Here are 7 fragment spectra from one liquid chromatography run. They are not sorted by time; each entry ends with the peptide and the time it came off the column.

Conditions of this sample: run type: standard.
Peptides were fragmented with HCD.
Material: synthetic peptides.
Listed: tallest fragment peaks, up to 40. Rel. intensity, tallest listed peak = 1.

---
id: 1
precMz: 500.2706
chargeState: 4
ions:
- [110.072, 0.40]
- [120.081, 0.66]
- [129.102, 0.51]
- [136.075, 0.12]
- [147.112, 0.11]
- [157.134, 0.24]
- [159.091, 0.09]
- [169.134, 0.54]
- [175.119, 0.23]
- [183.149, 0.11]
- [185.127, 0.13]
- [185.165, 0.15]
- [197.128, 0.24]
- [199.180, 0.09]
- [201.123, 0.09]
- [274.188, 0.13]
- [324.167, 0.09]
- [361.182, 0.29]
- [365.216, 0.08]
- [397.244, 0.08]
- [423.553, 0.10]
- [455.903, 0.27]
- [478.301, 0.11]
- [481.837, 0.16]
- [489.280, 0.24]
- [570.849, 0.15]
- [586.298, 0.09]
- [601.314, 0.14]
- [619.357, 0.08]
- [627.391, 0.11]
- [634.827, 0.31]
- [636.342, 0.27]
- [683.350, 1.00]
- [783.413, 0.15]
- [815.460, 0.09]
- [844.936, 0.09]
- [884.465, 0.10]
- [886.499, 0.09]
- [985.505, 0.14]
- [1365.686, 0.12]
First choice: PVISVHPPWTTFFKGER
Confidence in the match: near certain, 99%
Next best: none in contention
Annotation:
* 110.07 = H immonium
* 120.08 = F immonium
* 159.09 = W immonium
* 169.13 = a2
* 175.12 = y1
* 197.13 = b2
* 201.12 = internal IS
* 324.17 = internal SVH
* 361.18 = y3
* 397.24 = b4
* 423.55 = y10^3+
* 455.90 = y11^3+
* 478.30 = b5-H2O
* 489.28 = y4
* 586.30 = y9^2+
* 601.31 = y15^3+
* 634.83 = y10^2+
* 636.34 = y5
* 683.35 = y11^2+
* 783.41 = y6
* 844.94 = y14^2+
* 884.47 = y7
* 985.51 = y8
* 1365.69 = y11
Recorded at 45.4 min

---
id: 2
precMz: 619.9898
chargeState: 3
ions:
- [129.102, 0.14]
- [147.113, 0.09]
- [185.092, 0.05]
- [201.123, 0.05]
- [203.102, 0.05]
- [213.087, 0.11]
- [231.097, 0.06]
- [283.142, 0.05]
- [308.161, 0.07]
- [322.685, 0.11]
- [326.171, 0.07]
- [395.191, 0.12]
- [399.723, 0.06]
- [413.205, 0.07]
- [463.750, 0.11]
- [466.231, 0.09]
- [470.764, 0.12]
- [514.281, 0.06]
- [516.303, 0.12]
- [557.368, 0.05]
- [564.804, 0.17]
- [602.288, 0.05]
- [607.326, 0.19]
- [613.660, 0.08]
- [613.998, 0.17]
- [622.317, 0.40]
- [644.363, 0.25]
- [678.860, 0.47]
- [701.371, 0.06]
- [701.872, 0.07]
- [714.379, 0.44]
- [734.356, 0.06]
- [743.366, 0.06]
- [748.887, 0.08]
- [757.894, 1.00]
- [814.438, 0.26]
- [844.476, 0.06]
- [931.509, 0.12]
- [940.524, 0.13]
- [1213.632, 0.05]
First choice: ETISAIDTSPKENTPVR
Confidence in the match: near certain, 99%
Next best: none in contention
Annotation:
* 185.09 = internal SP
* 201.12 = internal IS
* 203.10 = a2
* 213.09 = b2-H2O
* 231.10 = b2
* 326.17 = b3-H2O
* 413.21 = b4-H2O
* 470.76 = y8^2+
* 514.28 = y9^2+
* 564.80 = y10^2+
* 622.32 = y11^2+
* 678.86 = y12^2+
* 714.38 = y13^2+
* 748.89 = y14-H2O^2+
* 757.89 = y14^2+
* 814.44 = y15^2+
* 940.52 = y8
Recorded at 27.4 min

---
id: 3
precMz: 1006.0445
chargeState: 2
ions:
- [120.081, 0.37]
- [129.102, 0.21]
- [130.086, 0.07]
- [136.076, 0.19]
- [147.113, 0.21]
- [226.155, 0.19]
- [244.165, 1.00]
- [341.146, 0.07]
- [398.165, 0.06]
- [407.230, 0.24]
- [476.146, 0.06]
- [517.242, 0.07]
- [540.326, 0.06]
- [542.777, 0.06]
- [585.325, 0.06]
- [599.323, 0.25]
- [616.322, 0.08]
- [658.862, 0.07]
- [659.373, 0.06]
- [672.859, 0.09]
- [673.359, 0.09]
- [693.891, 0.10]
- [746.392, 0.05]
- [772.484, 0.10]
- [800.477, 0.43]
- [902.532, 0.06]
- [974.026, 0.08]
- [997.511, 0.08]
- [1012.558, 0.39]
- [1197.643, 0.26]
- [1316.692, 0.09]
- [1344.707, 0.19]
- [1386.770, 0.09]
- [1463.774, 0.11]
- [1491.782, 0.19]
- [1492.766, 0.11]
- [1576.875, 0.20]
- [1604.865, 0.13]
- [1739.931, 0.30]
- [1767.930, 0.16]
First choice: GNVLRFLPDQGFFLYPK
Confidence in the match: near certain, 99%
Next best: none in contention
Annotation:
* 120.08 = F immonium
* 129.10 = y1-H2O
* 130.09 = y1-NH3
* 136.08 = Y immonium
* 147.11 = y1
* 226.16 = y2-H2O
* 244.17 = y2
* 341.15 = internal PDQ
* 398.17 = internal PDQG
* 407.23 = y3
* 540.33 = b5
* 599.32 = b11^2+
* 672.86 = b12^2+
* 673.36 = b12^2+ M+1
* 746.39 = b13^2+
* 772.48 = a7
* 800.48 = b7
* 1012.56 = b9
* 1197.64 = b11
* 1344.71 = b12
* 1463.77 = a13
* 1491.78 = b13
* 1576.88 = a14
* 1604.87 = b14
* 1739.93 = a15
* 1767.93 = b15
Recorded at 54.0 min

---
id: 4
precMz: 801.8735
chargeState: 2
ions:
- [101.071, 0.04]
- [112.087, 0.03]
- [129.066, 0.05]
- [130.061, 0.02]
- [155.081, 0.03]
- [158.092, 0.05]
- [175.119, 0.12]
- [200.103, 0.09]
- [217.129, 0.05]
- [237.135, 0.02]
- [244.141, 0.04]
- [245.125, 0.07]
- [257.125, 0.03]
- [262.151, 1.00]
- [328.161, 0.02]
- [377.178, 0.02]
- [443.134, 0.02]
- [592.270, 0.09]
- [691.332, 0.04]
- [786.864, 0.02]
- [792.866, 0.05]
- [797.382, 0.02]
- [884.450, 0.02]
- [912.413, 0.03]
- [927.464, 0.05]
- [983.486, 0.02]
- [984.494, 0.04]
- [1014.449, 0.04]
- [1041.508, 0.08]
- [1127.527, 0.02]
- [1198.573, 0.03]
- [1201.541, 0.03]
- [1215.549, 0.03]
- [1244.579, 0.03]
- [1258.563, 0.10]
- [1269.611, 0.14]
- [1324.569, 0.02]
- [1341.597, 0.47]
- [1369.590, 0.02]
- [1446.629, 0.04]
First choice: AGAQGC[Carbamidomethyl]GGPRVGSADSR
Confidence in the match: near certain, 99%
Next best: none in contention
Annotation:
* 101.07 = a2
* 112.09 = R-NH3 immonium
* 129.07 = b2
* 155.08 = internal GP
* 158.09 = y1-NH3
* 175.12 = y1
* 200.10 = b3
* 244.14 = y2-H2O
* 245.13 = y2-NH3
* 257.13 = internal GAQ
* 262.15 = y2
* 328.16 = b4
* 377.18 = y3
* 592.27 = y6
* 691.33 = y7
* 792.87 = prec-H2O^2+
* 912.41 = b10
* 927.46 = y9-NH3
* 984.49 = y10-NH3
* 1041.51 = y11-NH3
* 1201.54 = y12-NH3
* 1258.56 = y13-NH3
* 1324.57 = b15-NH3
* 1341.60 = b15
Recorded at 12.7 min

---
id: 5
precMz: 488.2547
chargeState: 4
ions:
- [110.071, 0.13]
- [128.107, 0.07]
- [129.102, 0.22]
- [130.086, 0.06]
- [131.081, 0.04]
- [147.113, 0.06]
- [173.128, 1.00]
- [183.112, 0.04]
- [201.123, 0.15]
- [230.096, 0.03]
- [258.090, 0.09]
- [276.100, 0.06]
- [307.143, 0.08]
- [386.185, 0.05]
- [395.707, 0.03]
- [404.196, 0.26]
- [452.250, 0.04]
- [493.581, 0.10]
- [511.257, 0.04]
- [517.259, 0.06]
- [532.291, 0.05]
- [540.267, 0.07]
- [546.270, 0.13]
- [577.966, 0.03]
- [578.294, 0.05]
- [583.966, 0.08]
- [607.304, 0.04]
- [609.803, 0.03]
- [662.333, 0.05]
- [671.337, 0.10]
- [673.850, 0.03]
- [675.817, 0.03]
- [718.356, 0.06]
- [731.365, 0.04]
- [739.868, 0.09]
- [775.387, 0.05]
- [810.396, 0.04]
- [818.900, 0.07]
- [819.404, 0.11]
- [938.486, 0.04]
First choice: SILSAHQRTHTGEKPC[Carbamidomethyl]K
Confidence in the match: near certain, 99%
Next best: none in contention
Annotation:
* 110.07 = H immonium
* 129.10 = y1-H2O
* 130.09 = y1-NH3
* 147.11 = y1
* 173.13 = a2
* 183.11 = b2-H2O
* 201.12 = b2
* 230.10 = internal PC[Carbamidomethyl]-CO
* 258.09 = internal PC[Carbamidomethyl]
* 307.14 = y2
* 386.19 = y3-H2O
* 404.20 = y3
* 493.58 = y12^3+
* 517.26 = y13^3+
* 532.29 = y4
* 546.27 = y14^3+
* 583.97 = y15^3+
* 607.30 = y10^2+
* 662.33 = y11-H2O^2+
* 671.34 = y11^2+
* 718.36 = y6
* 739.87 = y12^2+
* 775.39 = y13^2+
* 810.40 = y14-NH3^2+
* 818.90 = y14^2+
* 819.40 = y7
Recorded at 11.5 min

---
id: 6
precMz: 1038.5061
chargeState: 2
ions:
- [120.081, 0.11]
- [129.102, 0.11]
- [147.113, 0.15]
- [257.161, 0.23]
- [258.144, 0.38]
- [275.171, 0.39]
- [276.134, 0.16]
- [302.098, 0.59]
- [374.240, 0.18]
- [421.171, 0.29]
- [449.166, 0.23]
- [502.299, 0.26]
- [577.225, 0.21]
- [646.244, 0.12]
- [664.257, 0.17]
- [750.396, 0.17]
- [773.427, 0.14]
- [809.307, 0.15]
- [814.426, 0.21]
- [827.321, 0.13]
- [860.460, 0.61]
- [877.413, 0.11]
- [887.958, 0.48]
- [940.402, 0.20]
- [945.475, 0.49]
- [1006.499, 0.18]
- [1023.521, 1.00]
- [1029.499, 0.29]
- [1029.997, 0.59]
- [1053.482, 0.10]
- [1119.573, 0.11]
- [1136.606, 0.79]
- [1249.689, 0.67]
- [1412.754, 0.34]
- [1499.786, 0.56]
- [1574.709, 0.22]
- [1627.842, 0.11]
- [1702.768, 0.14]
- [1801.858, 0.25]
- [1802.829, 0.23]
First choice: ADDFQSYLLYSRDQVQK
Confidence in the match: near certain, 99%
Next best: none in contention
Annotation:
* 120.08 = F immonium
* 129.10 = y1-H2O
* 147.11 = y1
* 257.16 = y2-H2O
* 258.14 = y2-NH3
* 275.17 = y2
* 276.13 = internal FQ
* 302.10 = b3
* 374.24 = y3
* 421.17 = a4
* 449.17 = b4
* 502.30 = y4
* 577.23 = b5
* 646.24 = b6-H2O
* 664.26 = b6
* 750.40 = y12^2+
* 773.43 = y6
* 809.31 = b7-H2O
* 814.43 = y13^2+
* 827.32 = b7
* 860.46 = y7
* 887.96 = y14^2+
* 940.40 = b8
* 945.48 = y15^2+
* 1006.50 = y8-NH3
* 1023.52 = y8
* 1029.50 = prec-H2O^2+
* 1030.00 = prec-NH3^2+
* 1053.48 = b9
* 1119.57 = y9-NH3
* 1136.61 = y9
* 1249.69 = y10
* 1412.75 = y11
* 1499.79 = y12
* 1574.71 = b13
* 1627.84 = y13
* 1702.77 = b14
Recorded at 39.2 min

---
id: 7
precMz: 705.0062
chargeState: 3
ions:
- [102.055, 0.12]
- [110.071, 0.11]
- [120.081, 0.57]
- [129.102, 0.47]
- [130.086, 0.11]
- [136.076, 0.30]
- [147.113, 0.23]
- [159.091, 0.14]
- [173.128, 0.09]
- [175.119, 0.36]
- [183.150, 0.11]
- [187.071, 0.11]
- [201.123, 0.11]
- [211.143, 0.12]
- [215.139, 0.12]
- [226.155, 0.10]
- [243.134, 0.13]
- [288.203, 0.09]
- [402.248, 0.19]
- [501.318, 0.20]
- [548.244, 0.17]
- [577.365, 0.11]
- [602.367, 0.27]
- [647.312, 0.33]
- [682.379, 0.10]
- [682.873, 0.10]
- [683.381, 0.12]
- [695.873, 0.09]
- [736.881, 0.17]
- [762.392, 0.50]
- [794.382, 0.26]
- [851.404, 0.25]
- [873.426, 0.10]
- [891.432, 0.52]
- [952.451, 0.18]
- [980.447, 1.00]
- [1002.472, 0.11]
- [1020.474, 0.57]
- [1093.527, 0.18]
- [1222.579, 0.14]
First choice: DRFEVFGEIEEC[Carbamidomethyl]TVNLR
Confidence in the match: near certain, 99%
Next best: none in contention
Annotation:
* 102.06 = E immonium
* 120.08 = F immonium
* 173.13 = internal TV-CO
* 175.12 = y1
* 187.07 = internal GE
* 201.12 = internal TV
* 215.14 = internal EI-CO
* 243.13 = internal EI
* 288.20 = y2
* 402.25 = y3
* 501.32 = y4
* 548.24 = b4
* 602.37 = y5
* 647.31 = b5
* 762.39 = y6
* 794.38 = b6
* 851.40 = b7
* 873.43 = y7-H2O
* 891.43 = y7
* 952.45 = a8
* 980.45 = b8
* 1002.47 = y8-H2O
* 1020.47 = y8
* 1093.53 = b9
* 1222.58 = b10
Recorded at 47.9 min